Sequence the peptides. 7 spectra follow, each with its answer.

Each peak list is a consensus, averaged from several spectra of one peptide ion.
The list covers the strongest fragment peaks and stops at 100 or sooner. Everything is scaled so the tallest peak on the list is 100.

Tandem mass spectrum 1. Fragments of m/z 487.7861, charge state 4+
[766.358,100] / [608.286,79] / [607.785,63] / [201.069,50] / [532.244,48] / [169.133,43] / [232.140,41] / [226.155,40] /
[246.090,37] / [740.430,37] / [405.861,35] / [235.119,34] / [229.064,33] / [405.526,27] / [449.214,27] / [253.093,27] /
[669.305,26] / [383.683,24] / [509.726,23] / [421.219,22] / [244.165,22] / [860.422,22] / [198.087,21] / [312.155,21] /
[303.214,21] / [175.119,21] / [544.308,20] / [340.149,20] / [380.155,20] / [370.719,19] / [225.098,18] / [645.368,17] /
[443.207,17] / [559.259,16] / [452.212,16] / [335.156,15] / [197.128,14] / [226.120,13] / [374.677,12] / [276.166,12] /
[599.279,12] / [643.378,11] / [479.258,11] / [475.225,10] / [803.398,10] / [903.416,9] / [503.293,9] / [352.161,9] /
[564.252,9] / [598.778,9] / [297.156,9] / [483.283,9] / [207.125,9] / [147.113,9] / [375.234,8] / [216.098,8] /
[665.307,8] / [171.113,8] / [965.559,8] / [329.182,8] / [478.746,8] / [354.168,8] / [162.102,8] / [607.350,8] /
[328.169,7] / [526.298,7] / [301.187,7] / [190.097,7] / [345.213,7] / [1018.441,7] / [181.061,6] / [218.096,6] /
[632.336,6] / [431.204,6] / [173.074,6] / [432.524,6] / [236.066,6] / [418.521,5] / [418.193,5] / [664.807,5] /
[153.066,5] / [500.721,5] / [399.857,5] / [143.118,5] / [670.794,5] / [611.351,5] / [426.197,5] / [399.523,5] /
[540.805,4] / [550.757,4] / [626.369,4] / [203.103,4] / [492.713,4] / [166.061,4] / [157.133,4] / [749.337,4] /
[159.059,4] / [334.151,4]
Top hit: KPQATVKTEPKPVAQTPK
Match confidence: 0.90
Mods: none
Bond coverage: 10 of 17
Protein match: Cell division protein DamX (damX, P11557)
Residues: 267-284
Taxon: Escherichia coli
Assigned peaks:
m/z 147.11: y_1
m/z 244.17: y_2
m/z 345.21: y_3
m/z 544.31: y_5
m/z 643.38: y_6
m/z 740.43: y_7
m/z 370.72: y_7(2+)
m/z 607.35: y_17(3+)
m/z 226.16: b_2
m/z 526.30: b_5
m/z 540.81: b_10(2+)

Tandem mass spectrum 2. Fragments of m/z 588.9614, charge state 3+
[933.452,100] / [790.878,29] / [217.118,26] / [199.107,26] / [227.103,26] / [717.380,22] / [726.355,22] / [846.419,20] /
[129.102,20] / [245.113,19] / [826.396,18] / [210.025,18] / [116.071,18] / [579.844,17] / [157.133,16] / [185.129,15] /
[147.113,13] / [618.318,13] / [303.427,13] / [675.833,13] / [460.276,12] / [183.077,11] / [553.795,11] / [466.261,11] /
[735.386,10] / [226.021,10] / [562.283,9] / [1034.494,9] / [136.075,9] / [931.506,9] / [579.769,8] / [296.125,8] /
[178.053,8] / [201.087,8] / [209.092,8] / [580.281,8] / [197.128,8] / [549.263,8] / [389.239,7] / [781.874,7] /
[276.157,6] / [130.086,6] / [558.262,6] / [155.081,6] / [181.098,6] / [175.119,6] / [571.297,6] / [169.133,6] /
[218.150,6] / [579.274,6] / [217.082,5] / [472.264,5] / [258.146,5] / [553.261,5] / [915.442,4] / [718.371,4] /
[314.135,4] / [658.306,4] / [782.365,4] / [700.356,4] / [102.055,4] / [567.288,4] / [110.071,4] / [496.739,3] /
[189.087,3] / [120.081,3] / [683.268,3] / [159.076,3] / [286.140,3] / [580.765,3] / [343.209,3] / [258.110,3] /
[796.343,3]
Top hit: LAETDEYMAGGKRPAR
Match confidence: 0.99
Mods: none
Bond coverage: 9 of 15
Assigned peaks:
m/z 175.12: y_1
m/z 343.21: y_3
m/z 472.26: y_9(2+)
m/z 553.80: y_10(2+)
m/z 618.32: y_11(2+)
m/z 675.83: y_12(2+)
m/z 726.36: y_13(2+)
m/z 790.88: y_14(2+)
m/z 826.40: y_15(2+)
m/z 185.13: b_2
m/z 781.87: y_14-H2O(2+)
m/z 782.37: y_14-NH3(2+)
m/z 157.13: a_2
m/z 102.06: imm(E)
m/z 136.08: imm(Y)

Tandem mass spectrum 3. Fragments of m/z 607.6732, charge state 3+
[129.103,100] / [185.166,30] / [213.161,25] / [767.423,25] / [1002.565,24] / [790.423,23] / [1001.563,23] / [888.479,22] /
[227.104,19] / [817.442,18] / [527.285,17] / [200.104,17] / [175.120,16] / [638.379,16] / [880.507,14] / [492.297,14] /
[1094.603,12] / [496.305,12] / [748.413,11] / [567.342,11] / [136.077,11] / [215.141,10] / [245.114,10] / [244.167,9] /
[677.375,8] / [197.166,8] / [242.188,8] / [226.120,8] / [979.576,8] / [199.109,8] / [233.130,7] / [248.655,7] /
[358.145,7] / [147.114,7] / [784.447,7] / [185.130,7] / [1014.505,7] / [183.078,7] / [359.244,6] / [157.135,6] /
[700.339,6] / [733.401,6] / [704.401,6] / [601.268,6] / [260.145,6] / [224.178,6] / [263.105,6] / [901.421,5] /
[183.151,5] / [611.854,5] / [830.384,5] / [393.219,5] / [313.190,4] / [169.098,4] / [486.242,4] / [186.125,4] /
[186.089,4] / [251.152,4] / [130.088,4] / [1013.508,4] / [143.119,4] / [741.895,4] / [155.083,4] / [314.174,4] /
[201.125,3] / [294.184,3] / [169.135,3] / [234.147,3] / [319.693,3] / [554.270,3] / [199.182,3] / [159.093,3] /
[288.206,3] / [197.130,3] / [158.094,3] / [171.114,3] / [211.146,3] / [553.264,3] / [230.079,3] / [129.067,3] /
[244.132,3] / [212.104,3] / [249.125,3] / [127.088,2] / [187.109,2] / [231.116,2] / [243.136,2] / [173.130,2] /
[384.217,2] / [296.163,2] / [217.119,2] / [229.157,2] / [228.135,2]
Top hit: KLPEMKDVIEAAHALR
Match confidence: 0.99
Mods: none
Bond coverage: 14 of 15
Protein match: 1-phosphofructokinase (fruK, P0AEW9)
Residues: 198-213
Taxon: Escherichia coli
Assigned peaks:
m/z 175.12: y_1
m/z 288.21: y_2
m/z 359.24: y_3
m/z 496.31: y_4
m/z 248.66: y_4(2+)
m/z 567.34: y_5
m/z 638.38: y_6
m/z 319.69: y_6(2+)
m/z 767.42: y_7
m/z 384.22: y_7(2+)
m/z 880.51: y_8
m/z 979.58: y_9
m/z 1094.60: y_10
m/z 611.85: y_11(2+)
m/z 677.38: y_12(2+)
m/z 741.90: y_13(2+)
m/z 790.42: y_14(2+)
m/z 527.29: y_14(3+)
m/z 242.19: b_2
m/z 158.09: y_1-NH3
m/z 224.18: b_2-H2O
m/z 296.16: int. IEA-H2O
m/z 314.17: int. IEA
m/z 358.15: int. PEM
m/z 486.24: int. PEMK
m/z 601.27: int. PEMKD
m/z 700.34: int. PEMKDV

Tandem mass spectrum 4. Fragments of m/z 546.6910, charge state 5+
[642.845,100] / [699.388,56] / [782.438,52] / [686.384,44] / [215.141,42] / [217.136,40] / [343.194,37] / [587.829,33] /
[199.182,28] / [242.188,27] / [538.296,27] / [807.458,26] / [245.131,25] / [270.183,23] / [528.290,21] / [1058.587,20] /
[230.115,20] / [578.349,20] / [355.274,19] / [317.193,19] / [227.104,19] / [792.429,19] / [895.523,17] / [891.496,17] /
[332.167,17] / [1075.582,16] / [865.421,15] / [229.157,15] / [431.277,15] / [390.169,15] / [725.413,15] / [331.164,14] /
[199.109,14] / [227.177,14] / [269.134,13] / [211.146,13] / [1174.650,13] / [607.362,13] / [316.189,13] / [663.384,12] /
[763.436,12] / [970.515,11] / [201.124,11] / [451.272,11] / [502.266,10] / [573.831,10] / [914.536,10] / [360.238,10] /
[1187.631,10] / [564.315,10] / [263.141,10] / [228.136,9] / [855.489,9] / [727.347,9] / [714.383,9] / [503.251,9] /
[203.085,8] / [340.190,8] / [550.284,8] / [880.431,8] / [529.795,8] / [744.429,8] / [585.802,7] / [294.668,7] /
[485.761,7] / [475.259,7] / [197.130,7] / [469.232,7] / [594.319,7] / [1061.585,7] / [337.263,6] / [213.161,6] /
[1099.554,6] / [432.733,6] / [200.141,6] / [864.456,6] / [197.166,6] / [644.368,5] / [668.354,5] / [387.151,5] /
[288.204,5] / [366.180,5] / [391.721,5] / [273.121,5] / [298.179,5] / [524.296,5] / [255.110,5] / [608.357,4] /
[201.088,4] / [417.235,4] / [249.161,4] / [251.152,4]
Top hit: LKDLHPELEVIGTNAEDAVPHYLR
Match confidence: 0.99
Mods: none
Bond coverage: 15 of 23
Assigned peaks:
m/z 288.20: y_2
m/z 451.27: y_3
m/z 294.67: y_4(2+)
m/z 343.19: y_5(2+)
m/z 855.49: y_7
m/z 970.52: y_8
m/z 485.76: y_8(2+)
m/z 1099.55: y_9
m/z 550.28: y_9(2+)
m/z 585.80: y_10(2+)
m/z 242.19: b_2
m/z 607.36: b_5
m/z 417.24: b_7(2+)
m/z 316.19: b_8(3+)
m/z 1075.58: b_9
m/z 538.30: b_9(2+)
m/z 1174.65: b_10
m/z 587.83: b_10(2+)
m/z 644.37: b_11(2+)
m/z 668.35: y_5-NH3
m/z 340.19: b_3-NH3
m/z 255.11: int. GTN-H2O
m/z 270.18: int. VIG
m/z 273.12: int. GTN
m/z 366.18: int. DLH
m/z 387.15: int. AEDA
m/z 469.23: int. PELE
m/z 608.36: b_5 isotope

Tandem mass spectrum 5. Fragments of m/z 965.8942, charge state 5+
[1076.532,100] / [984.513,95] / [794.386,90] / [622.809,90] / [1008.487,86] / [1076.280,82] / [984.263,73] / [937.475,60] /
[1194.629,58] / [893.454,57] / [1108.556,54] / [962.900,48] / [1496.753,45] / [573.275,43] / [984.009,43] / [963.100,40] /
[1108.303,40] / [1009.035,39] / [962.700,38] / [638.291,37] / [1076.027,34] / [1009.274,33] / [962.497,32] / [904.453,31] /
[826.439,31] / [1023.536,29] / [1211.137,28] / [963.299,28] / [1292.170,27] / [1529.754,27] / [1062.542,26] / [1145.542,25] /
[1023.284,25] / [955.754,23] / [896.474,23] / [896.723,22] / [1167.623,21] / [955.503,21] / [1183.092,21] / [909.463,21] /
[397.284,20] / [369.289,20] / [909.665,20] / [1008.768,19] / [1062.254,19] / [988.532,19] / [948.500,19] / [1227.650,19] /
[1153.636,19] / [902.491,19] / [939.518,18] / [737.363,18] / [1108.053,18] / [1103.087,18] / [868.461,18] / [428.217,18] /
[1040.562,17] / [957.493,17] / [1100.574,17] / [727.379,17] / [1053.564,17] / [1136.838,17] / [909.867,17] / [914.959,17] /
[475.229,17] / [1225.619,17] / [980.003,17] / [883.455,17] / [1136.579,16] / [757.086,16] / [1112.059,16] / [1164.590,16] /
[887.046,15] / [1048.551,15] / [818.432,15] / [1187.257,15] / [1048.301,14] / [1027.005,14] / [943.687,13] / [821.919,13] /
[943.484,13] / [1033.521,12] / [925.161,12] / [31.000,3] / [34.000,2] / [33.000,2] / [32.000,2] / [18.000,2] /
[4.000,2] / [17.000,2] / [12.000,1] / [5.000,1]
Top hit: LGILKGDVDELIAQNAHRPFFMHGLSHWLGLDVHDVGVYGQDR
Match confidence: 0.90
Mods: none
Bond coverage: 16 of 42
Protein match: Xaa-Pro aminopeptidase (pepP, P15034)
Residues: 329-371
Taxon: Escherichia coli
Assigned peaks:
m/z 475.23: y_4
m/z 638.29: y_5
m/z 737.36: y_6
m/z 794.39: y_7
m/z 893.45: y_8
m/z 1008.49: y_9
m/z 1145.54: y_10
m/z 573.28: y_10(2+)
m/z 622.81: y_11(2+)
m/z 1529.75: y_14
m/z 821.92: y_15(2+)
m/z 914.96: y_16(2+)
m/z 1027.01: y_18(2+)
m/z 1112.06: y_20(2+)
m/z 1187.26: y_31(3+)
m/z 397.28: b_4
m/z 1040.56: b_10
m/z 868.46: b_23(3+)
m/z 925.16: b_25(3+)
m/z 1194.63: b_32(3+)
m/z 1227.65: b_33(3+)
m/z 1023.54: b_10-NH3
m/z 369.29: a_4
m/z 962.50: parent-NH3(5+)
m/z 962.70: parent-NH3(5+) isotope
m/z 962.90: parent-NH3(5+) 2nd isotope
m/z 963.10: parent-NH3(5+) 3rd isotope

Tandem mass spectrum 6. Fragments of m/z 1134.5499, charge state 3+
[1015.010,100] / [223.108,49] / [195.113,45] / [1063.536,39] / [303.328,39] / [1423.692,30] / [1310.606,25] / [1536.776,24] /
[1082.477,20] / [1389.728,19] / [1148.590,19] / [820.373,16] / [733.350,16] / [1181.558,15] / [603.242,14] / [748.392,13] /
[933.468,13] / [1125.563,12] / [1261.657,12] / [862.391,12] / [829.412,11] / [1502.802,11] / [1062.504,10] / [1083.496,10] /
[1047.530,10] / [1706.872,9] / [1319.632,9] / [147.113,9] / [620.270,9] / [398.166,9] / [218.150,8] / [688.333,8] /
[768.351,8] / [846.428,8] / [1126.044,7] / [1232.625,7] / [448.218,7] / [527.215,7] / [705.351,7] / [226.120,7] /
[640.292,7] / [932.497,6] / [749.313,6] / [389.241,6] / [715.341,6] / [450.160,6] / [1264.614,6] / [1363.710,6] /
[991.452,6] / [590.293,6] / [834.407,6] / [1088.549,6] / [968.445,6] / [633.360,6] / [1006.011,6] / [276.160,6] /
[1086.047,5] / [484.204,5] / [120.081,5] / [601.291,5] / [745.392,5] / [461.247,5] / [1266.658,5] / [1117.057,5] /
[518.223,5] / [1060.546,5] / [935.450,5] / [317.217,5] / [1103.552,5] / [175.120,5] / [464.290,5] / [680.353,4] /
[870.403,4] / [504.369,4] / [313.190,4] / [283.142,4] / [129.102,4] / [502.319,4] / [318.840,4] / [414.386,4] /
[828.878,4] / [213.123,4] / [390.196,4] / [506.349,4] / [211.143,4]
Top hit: KMDAFIQYGIVAGVQAM(+15.99)QDSGLEITEENATR
Match confidence: 0.90
Mods: oxidation on M17
Bond coverage: 11 of 30
Protein match: 3-oxoacyl-[acyl-carrier-protein] synthase 2 (fabF, P0AAI5)
Residues: 70-100
Taxon: Escherichia coli
Assigned peaks:
m/z 175.12: y_1
m/z 276.16: y_2
m/z 461.25: y_4
m/z 590.29: y_5
m/z 820.37: y_7
m/z 933.47: y_8
m/z 1062.50: y_9
m/z 1232.63: y_11
m/z 1319.63: y_12
m/z 834.41: b_7
m/z 1266.66: b_11
m/z 688.33: b_6-H2O
m/z 120.08: imm(F)

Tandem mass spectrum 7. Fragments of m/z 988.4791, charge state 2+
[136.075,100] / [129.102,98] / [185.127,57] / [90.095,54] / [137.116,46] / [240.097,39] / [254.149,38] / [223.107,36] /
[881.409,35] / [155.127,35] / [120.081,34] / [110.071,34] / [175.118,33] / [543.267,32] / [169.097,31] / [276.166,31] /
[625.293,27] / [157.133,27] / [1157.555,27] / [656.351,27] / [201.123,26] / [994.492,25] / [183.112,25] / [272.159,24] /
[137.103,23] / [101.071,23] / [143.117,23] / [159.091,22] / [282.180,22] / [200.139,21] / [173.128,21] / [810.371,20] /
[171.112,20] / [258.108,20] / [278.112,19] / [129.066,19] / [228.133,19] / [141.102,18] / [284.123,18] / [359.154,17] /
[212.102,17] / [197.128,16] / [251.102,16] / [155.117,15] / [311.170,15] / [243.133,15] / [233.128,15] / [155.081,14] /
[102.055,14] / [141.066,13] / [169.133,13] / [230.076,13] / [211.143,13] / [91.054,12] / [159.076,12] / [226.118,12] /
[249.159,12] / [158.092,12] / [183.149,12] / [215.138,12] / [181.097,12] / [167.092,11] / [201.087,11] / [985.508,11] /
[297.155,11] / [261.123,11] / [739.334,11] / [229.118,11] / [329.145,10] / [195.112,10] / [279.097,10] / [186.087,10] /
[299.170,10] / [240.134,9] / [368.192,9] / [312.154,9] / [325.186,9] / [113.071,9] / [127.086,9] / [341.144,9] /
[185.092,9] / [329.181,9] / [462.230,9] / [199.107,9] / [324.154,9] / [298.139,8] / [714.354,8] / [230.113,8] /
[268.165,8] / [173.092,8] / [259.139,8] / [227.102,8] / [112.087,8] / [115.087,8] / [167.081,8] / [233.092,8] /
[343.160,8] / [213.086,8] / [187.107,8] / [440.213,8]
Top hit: KYDANNIYLAANYGETR
Match confidence: 0.99
Mods: none
Bond coverage: 9 of 16
Protein match: Outer membrane porin F (ompF, P02931)
Residues: 241-257
Taxon: Escherichia coli
Assigned peaks:
m/z 175.12: y_1
m/z 276.17: y_2
m/z 462.23: y_4
m/z 625.29: y_5
m/z 739.33: y_6
m/z 810.37: y_7
m/z 881.41: y_8
m/z 994.49: y_9
m/z 1157.56: y_10
m/z 158.09: y_1-NH3
m/z 259.14: y_2-NH3
m/z 102.06: imm(E)
m/z 112.09: imm(R-NH3)
m/z 136.08: imm(Y)

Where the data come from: Derived from Escherichia coli. Ion dissociation was performed by HCD.